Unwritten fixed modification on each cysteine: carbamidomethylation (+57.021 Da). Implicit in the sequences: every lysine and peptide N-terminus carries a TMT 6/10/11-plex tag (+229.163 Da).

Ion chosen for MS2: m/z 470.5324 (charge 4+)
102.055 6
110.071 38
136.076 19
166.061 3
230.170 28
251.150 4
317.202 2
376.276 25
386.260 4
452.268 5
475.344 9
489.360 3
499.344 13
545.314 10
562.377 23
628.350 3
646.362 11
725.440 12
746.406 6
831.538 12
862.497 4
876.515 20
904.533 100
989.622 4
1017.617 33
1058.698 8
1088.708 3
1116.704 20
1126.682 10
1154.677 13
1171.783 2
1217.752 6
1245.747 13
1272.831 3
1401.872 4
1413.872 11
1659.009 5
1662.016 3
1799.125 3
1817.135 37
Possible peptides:
#1 AMKDIHYSVK [near certain]
Formula: C77[13C]12H146N17[15N]3O21S
Theoretical neutral mass: 1878.1006 Da
Explained intensity: 60%
Cleavages seen: 6 of 9
Precursor neutral mass: 1878.100 Da
Stretches of unproven order: A1-D4
Annotated peaks:
* 376.28 = y1+
* 475.34 = y2+
* 562.38 = y3+
* 725.44 = y4+
* 862.50 = y5+
* 904.53 = b4+
* 1017.62 = b5+
* 1154.68 = b6+
* 989.62 = a5+
* 1126.68 = a6+
* 251.15 = internal IH
* 110.07 = immonium H
* 136.08 = immonium Y
* 230.17 = whole tag

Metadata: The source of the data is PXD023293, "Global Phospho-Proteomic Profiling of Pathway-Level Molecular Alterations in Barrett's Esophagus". This sample is of Homo sapiens origin. The sample: material: esophageal biopsy; multiplexed: Barrett's esophagus, paired adjacent normal and non-Barrett's control biopsies. Enzymatic digestion was performed using trypsin. The instrument in this experiment was Q Exactive HF-X. The peak lists were processed by MaxQuant, which moves fragments of known charge to their 1+ m/z.